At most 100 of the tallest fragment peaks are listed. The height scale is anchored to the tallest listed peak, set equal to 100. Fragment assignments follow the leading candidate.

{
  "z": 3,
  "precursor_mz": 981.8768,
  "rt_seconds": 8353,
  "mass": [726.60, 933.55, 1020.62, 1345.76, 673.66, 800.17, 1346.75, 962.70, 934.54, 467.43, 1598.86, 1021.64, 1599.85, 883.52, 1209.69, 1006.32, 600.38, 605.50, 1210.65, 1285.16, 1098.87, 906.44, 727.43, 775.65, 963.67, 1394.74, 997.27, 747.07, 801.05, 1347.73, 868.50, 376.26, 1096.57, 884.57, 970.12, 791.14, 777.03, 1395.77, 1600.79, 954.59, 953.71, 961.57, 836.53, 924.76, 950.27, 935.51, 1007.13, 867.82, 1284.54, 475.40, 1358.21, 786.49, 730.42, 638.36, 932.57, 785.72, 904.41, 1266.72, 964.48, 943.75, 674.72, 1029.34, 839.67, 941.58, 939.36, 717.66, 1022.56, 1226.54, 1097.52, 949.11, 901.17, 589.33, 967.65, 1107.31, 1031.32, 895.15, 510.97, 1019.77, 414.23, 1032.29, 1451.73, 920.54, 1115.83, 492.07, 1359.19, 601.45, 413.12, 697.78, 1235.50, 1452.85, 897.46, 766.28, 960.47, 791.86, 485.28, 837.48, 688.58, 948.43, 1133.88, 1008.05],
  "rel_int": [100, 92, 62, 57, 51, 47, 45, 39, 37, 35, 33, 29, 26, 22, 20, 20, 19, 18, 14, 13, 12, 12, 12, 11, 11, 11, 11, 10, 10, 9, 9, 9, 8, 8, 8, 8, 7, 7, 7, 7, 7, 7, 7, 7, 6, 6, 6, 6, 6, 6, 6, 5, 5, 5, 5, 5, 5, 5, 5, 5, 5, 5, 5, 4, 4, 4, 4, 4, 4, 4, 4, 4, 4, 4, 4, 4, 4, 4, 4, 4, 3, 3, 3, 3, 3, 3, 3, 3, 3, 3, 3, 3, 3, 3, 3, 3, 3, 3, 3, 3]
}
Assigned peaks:
y1 +K(+229.16): 376.26
y2 +V: 475.40
y3 +Y: 638.36
y5 +PT: 836.53
y6 +P: 933.55
y6++: 467.43
y7 +S: 1020.62
y10 +PDI: 1345.76
y10++: 673.66
y11++ +F: 747.07
y12++ +G: 775.65
b2 +(+229.16)-LA: 414.23
b3 +A: 485.28
b4 +D: 600.38
b7 +PSV: 883.52
b9 +VN: 1096.57
b10 +L: 1209.69
b10++: 605.50
b11 +G: 1266.72
b12 +Q: 1394.74
b13 +G: 1451.73
b13++: 726.60
b14 +F: 1598.86
b14++: 800.17
b16++ +PD: 906.44
b17++ +I: 962.70
b18++ +S: 1006.32
b23++: 1285.16
b18-H2O++: 997.27
b4 iso1: 601.45
y5 iso1: 837.48
b7 iso1: 884.57
y6 iso1: 934.54
y7 iso1: 1021.64
b9 iso1: 1097.52
b10 iso1: 1210.65
y10 iso1: 1346.75
b12 iso1: 1395.77
b13 iso1: 1452.85
b14 iso1: 1599.85
Candidate peptides:
1. (+229.16)-LAADPSVVNLGQGFPDISPPTYVK(+229.16) - 99%
Modifications: a TMT 6/10/11-plex tag on the N-terminus and a TMT 6/10/11-plex tag on K24; Precursor mass error: -2.5 ppm; Matched intensity: 74%; Cleavages seen: 17 of 23; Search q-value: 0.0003; From protein: Kynurenine--oxoglutarate transaminase 3 (KYAT3, Q6YP21); Organism: Homo sapiens; Neutral mass: 2942.609 Da

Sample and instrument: The sample derives from Homo sapiens. Recorded for this sample: fraction: 18. The digesting enzyme was trypsin. Instrument: Orbitrap Fusion Lumos (fragmentation by CID). Fragment tolerance: 0.5 m/z.